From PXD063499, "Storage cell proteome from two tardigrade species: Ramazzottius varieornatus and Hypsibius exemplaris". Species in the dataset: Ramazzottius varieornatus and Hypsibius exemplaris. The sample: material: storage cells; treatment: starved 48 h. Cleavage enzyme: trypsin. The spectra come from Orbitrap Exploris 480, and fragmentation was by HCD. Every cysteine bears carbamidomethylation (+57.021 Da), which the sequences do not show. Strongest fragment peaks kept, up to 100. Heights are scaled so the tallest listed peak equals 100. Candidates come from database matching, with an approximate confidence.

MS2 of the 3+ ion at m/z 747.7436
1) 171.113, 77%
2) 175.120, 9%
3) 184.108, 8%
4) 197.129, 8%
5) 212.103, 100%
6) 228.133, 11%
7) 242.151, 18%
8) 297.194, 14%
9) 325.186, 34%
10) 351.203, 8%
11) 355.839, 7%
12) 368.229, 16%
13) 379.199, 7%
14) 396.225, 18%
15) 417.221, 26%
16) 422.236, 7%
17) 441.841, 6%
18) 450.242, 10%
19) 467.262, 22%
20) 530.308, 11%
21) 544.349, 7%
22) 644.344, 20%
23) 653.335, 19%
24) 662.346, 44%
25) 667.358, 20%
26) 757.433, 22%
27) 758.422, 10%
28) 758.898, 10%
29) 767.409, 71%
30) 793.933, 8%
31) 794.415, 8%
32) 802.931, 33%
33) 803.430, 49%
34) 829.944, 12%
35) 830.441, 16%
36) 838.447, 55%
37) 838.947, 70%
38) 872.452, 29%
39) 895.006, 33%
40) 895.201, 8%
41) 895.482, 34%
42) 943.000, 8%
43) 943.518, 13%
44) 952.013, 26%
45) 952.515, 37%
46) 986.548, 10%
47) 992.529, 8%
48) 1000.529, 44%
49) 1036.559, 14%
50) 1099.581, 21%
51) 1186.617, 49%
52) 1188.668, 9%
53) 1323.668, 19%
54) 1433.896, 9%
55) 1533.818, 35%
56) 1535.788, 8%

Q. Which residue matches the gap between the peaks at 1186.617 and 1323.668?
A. A difference of 137.051 is observed; it matches histidine (H), residue mass 137.059.

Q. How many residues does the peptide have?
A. Residues: 23.

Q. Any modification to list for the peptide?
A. No reportable modification.

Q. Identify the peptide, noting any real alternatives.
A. VAAPNIAAPIHSNLDLNLGGGAR
Estimated confidence: confident

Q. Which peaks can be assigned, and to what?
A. internal PN (212.10) | b2 (171.11) | y15 2+ (767.41) | y17 2+ 13C (838.95) | y17 2+ (838.45) | y12 (1186.62) | y16 2+ 13C (803.43) | y20 2+ (1000.53) | y13 2+ (662.35) | y19 2+ 13C (952.52) | y15 (1533.82) | internal PNI (325.19) | y16 2+ (802.93) | y18 2+ (895.01) | y9 (872.45) | y5 (417.22) | y19 2+ (952.01) | internal PNIAA (467.26) | y8 (757.43) | y11 (1099.58) | y20 3+ (667.36) | y7 (644.34) | y13 (1323.67) | y13-H2O 2+ (653.34) | b3 (242.15) | internal APNI (396.23) | y17-NH3 2+ 13C (830.44) | y17-NH3 2+ (829.94) | internal NI (228.13) | y6 (530.31) | y15-NH3 2+ (758.90) | y1 (175.12) | y16-H2O 2+ (793.93) | y19-H2O 2+ (943.00) | internal PN-CO (184.11) | y16-NH3 2+ (794.42)